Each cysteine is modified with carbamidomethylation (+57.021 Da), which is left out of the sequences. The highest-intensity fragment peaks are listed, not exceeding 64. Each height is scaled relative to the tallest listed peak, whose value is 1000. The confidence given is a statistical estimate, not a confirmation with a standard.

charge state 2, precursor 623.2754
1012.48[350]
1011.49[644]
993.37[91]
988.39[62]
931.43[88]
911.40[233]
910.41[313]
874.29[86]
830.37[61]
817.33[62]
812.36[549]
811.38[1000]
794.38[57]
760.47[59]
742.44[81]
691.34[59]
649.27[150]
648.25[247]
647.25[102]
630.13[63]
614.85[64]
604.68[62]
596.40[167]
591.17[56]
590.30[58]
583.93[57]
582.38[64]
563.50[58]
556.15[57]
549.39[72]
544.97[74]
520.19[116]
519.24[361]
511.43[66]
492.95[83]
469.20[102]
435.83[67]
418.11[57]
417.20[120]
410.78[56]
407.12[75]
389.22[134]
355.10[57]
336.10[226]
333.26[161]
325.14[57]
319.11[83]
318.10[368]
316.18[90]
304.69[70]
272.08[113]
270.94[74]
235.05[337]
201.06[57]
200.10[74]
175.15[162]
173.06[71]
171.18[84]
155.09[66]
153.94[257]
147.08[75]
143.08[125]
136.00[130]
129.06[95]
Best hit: SM(ox)TVYEGESAR [0.99]
Modifications: oxidation on M2; Calculated mass: 1244.5343 Da; Precursor mass error: +1.5 ppm; Bond coverage: 7 of 10; Species: Homo sapiens; Measured neutral mass: 1244.536 Da; Residues whose order the peaks leave open: S1-M2, G7-E8, S9-A10
Peaks accounted for: 811.38 -> y7+, 1011.49 -> y9+, 812.36 -> y7+ M+1, 318.10 -> b3-H2O+, 519.24 -> y5+, 1012.48 -> y9+ M+1, 235.05 -> b2+, 910.41 -> y8+, 648.25 -> y6+, 911.40 -> y8+ M+1, 336.10 -> b3+, 175.15 -> y1+, 333.26 -> y3+, 136.00 -> immonium Y, 417.20 -> b4-H2O+, 520.19 -> y5+ M+1, 993.37 -> y9-H2O+, 316.18 -> y3-NH3+, 407.12 -> a4+, 794.38 -> y7-NH3+

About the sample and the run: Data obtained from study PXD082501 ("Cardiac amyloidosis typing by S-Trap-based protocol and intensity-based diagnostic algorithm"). Taxonomy: Homo sapiens. Sample conditions: material: endomyocardial biopsy, amyloid-rich microdissected area; clinical group: cardiac amyloidosis; extract: S-Trap tryptic digest. Cleaved with trypsin. Instrument: Orbitrap Fusion, HCD. Fragment m/z values are accurate only to about 0.5.